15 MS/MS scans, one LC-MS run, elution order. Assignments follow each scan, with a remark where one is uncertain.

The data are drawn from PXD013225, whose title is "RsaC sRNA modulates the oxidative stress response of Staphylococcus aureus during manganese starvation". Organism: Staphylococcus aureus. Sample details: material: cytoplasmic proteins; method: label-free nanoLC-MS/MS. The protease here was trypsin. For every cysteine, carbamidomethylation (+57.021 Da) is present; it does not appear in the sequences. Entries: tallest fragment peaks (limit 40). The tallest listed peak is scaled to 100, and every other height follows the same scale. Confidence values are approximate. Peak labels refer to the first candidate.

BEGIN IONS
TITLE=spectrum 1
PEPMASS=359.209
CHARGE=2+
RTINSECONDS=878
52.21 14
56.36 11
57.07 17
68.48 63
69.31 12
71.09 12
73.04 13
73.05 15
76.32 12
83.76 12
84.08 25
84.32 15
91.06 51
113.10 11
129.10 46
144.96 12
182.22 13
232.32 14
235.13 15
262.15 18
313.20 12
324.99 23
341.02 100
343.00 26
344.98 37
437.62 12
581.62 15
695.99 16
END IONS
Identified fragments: 84.08 [imm(K-NH3)] | 262.15 [y2]
Interpretation: RGGKGSR
Confidence: 35%
Other contenders: -

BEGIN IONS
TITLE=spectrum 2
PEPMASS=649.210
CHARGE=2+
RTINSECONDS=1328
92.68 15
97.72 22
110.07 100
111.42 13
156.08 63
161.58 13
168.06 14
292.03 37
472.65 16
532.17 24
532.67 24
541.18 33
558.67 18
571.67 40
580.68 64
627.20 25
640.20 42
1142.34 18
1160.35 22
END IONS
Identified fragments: nothing assigned
Interpretation: unassigned

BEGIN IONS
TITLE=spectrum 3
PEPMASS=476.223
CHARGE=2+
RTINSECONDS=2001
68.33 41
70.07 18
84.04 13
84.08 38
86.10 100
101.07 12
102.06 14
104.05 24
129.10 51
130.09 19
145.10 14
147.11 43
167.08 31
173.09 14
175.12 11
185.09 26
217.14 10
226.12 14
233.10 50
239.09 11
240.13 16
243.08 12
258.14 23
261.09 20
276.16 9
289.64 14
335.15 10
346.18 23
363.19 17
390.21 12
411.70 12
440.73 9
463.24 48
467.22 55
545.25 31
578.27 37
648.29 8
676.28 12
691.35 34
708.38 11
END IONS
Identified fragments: 84.04 [imm(E-H2O)] | 101.07 [imm(Q)] | 102.06 [imm(E)] | 104.05 [imm(M)] | 175.12 [y1] | 233.10 [b2] | 467.22 [precursor-H2O++] | 648.29 [b5]
Interpretation: TMWTQER
Confidence: 30%
Other contenders: TYTYFEK, probability 10%

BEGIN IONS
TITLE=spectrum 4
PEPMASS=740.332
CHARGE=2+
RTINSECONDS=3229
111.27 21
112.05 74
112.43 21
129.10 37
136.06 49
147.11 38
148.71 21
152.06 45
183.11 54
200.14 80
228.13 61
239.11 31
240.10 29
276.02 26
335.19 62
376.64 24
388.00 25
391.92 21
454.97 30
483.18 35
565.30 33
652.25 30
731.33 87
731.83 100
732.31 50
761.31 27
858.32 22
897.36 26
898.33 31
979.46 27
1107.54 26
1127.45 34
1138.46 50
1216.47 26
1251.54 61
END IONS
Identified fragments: nothing assigned
Interpretation: none found

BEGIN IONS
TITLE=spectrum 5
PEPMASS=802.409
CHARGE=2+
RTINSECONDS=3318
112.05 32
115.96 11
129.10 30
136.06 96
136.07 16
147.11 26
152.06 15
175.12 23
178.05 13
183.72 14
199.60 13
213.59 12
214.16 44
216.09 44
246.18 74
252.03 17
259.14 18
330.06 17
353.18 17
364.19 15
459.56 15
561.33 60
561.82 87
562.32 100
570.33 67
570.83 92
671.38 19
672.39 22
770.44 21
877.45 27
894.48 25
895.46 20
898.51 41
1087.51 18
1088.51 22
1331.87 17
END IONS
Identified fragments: nothing assigned
Interpretation: unknown

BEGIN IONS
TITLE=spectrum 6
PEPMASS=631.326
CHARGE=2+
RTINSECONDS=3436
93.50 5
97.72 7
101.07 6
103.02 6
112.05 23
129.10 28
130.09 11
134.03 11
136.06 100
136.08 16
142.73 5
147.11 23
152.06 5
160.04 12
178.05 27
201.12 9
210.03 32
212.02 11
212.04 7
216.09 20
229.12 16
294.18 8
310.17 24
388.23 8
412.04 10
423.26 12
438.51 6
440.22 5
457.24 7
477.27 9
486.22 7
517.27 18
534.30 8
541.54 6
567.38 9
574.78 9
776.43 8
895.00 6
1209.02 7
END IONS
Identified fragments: 101.07 [imm(Q)] | 129.10 [y1-H2O] | 130.09 [y1-NH3] | 147.11 [y1] | 201.12 [a2] | 229.12 [b2] | 486.22 [b4] | 517.27 [y8++] | 534.30 [y4] | 574.78 [y9++] | 776.43 [y6]
Interpretation: IDEQIEKMQK
Confidence: 90%
Other contenders: -
Taxon: Staphylococcus aureus

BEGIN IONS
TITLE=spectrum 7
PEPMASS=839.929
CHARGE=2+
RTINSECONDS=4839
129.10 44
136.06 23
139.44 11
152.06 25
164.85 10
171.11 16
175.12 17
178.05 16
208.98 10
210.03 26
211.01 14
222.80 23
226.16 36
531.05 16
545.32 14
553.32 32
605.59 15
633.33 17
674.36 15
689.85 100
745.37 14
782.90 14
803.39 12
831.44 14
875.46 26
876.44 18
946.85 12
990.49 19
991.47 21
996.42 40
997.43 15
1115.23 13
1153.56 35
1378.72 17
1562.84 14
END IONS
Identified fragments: nothing assigned
Interpretation: no peptide assigned

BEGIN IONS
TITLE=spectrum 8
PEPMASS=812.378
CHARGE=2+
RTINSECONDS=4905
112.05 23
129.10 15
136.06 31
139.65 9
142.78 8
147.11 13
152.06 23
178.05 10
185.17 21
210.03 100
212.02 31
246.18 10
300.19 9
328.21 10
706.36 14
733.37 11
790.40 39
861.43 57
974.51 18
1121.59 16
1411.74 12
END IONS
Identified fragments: nothing assigned
Interpretation: unknown

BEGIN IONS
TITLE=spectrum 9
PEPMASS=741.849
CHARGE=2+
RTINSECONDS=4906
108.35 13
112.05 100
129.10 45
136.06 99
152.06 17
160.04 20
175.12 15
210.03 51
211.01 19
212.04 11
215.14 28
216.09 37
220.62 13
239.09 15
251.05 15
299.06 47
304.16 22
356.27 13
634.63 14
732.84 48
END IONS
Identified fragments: nothing assigned
Interpretation: unknown

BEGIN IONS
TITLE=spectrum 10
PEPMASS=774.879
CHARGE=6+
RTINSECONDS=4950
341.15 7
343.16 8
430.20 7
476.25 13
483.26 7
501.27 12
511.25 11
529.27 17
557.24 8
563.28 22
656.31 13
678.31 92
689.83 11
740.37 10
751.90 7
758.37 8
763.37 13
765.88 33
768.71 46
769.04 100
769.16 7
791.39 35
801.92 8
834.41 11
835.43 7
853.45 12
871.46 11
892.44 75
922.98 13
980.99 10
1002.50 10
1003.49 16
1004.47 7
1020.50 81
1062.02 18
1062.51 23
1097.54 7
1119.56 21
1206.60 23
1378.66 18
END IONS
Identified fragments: nothing assigned
Interpretation: unknown

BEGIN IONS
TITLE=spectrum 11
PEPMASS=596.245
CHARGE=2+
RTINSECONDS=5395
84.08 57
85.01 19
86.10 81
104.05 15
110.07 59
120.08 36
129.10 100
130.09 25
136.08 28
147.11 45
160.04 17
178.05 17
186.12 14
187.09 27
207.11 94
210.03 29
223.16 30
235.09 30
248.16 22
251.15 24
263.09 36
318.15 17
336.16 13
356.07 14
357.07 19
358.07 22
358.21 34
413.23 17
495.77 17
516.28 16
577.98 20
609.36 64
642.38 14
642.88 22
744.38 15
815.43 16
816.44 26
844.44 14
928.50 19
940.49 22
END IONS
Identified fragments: nothing assigned
Interpretation: unassigned

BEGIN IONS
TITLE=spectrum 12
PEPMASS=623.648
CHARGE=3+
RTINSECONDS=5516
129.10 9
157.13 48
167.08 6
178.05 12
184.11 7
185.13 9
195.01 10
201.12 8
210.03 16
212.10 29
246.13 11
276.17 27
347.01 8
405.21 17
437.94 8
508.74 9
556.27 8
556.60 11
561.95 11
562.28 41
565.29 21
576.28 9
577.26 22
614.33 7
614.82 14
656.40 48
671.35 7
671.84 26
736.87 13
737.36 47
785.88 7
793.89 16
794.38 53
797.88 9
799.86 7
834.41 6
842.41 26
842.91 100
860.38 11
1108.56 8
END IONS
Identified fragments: nothing assigned
Interpretation: unidentified

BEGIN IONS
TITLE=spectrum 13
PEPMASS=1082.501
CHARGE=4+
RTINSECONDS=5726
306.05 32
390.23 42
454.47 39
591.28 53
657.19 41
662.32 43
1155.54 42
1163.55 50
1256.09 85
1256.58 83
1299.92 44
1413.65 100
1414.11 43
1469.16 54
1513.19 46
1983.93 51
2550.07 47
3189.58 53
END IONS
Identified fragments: nothing assigned
Interpretation: unknown

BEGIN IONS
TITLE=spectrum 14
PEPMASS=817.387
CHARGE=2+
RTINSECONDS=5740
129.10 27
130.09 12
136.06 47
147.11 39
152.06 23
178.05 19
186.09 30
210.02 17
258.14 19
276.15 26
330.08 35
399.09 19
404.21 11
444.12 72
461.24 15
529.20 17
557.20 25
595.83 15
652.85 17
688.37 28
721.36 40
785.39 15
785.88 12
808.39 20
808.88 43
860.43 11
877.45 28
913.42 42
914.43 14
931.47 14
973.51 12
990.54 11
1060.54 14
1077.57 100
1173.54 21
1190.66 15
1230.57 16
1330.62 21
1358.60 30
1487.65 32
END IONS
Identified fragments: nothing assigned
Interpretation: unassigned

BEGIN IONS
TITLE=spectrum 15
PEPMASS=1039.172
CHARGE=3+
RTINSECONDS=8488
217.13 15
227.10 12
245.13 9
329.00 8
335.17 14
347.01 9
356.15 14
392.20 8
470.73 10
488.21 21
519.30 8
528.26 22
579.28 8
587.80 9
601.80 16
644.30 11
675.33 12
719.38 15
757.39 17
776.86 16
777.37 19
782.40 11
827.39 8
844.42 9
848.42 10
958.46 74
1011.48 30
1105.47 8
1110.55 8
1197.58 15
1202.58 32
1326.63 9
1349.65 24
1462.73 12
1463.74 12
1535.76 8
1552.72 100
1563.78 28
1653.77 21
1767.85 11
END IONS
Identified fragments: nothing assigned
Interpretation: unknown